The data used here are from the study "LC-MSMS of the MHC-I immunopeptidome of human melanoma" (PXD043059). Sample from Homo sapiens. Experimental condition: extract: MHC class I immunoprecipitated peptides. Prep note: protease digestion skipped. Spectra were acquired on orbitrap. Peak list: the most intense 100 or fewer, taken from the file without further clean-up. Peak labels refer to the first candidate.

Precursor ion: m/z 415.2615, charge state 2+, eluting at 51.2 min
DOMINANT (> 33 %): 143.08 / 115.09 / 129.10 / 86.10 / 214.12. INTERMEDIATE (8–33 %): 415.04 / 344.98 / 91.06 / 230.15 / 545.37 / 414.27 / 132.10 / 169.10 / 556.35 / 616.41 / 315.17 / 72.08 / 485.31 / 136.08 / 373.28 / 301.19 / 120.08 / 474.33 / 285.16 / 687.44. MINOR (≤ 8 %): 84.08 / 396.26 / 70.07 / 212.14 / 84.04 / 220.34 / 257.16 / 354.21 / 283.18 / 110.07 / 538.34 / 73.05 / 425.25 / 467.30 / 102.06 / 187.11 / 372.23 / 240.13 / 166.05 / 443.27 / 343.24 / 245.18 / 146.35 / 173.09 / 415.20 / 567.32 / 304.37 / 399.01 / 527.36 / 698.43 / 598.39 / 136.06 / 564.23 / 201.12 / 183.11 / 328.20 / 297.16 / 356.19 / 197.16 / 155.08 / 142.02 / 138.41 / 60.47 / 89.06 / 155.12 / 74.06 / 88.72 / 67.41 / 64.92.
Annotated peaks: 132.10 [y1 +L]; 245.18 [y2 +I]; 373.28 [y3 +K]; 474.33 [y4 +T]; 545.37 [y5 +A]; 616.41 [y6 +A]; 687.44 [y7 +A]; 143.08 [b2 +AA]; 214.12 [b3 +A]; 285.16 [b4 +A]; 356.19 [b5 +A]; 698.43 [b8 +TKI]; 527.36 [y5-H2O]; 598.39 [y6-H2O]; 567.32 [b7-H2O]; 115.09 [a2]; 257.16 [a4]; 328.20 [a5]; 155.08 [int AT-H2O]; 173.09 [int AT]; 212.14 [int TK-H2O]; 230.15 [int TK]; 283.18 [int ATK-H2O]; 301.19 [int ATK]; 315.17 [int AAAT]; 343.24 [int TKI]; 372.23 [int AATK]; 414.27 [int ATKI]; 74.06 [immonium T]; 84.08 [immonium K-NH3]; 86.10 [immonium L/I]
Peptide: AAAAATKIL, probability 0.99
Modified residues: none
Chemical formula: C37H68N10O11
Monoisotopic mass: 828.5069 Da
Precursor mass error: +1.9 ppm
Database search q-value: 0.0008
Taxon: Homo sapiens
Neutral mass: 828.508 Da
Stretches of unproven order: none